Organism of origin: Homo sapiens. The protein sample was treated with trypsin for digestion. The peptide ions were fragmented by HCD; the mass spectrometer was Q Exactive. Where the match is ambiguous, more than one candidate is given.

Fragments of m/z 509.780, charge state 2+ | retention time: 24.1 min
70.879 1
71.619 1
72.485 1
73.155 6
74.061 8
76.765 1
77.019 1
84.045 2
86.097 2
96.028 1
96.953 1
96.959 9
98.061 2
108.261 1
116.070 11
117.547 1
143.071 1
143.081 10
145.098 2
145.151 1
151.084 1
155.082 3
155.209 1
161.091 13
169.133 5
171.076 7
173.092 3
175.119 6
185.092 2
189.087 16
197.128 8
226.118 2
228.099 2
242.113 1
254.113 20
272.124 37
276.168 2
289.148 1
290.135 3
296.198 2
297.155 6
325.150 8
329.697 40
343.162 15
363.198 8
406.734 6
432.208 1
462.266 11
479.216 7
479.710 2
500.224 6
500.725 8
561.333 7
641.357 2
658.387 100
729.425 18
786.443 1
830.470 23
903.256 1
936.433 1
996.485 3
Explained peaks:
74.06: imm. T
145.10: internal-TA-CO
155.08: internal-TA-H2O
161.09: a2
169.13: internal-PV-CO
171.08: b2-H2O
173.09: internal-TA
175.12: y1
189.09: b2
197.13: internal-PV
272.12: b3-H2O
276.17: y2
290.14: b3
296.20: internal-PVV
329.70: y6^2
343.16: b4-H2O
363.20: y3
406.73: y8-H2O^2
462.27: y4
561.33: y5
641.36: y6-NH3
658.39: y6
729.43: y7
830.47: y8
Possible peptides:
- STTAPVVSTR [0.99]
Monoisotopic mass: 1017.5455 Da; Bond coverage: 8 of 9; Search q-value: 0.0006; Species: Homo sapiens; Precursor neutral mass: 1017.545 Da; Termini: one end was not made by the enzyme; Residues whose order the peaks leave open: S1-T2